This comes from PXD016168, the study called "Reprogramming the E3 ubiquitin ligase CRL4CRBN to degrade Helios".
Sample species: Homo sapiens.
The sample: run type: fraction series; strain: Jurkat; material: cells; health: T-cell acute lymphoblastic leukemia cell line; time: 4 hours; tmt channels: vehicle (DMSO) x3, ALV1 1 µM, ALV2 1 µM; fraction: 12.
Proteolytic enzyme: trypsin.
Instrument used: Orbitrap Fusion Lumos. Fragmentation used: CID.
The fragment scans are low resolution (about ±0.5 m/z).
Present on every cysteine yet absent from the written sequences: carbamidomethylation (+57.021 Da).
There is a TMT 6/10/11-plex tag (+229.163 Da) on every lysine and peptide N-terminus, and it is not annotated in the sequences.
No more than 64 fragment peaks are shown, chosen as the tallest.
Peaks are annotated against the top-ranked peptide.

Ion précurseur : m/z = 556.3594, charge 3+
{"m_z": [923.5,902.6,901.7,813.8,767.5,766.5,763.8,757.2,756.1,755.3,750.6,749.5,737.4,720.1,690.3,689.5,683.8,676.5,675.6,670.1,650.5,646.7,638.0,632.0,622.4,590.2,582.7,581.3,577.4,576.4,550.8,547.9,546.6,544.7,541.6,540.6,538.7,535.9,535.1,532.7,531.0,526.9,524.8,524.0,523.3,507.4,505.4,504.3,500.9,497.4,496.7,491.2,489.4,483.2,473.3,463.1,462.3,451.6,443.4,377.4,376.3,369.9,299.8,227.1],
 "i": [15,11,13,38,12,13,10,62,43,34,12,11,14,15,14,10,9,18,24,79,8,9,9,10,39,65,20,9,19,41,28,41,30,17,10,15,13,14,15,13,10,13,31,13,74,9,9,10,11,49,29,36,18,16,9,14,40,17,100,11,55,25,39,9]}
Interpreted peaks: 590.2: b9++ | 376.3: y1 | 576.4: y3 | 546.6: b8++ | 496.7: b7++ | 675.6: y4 | 577.4: y3 13C | 489.4: y2 | 451.6: y6++ | 766.5: b5 | 901.7: y6 | 500.9: y7++ | 377.4: y1 13C | 646.7: b10++
ID: ARPLVPEVSIK
Confidence in the match: confident
Not ruled out: none close
Molecular formula: C71[13C]8H137N17[15N]2O19
Monoisotopic mass: 1666.0547 Da
Matched intensity: 23%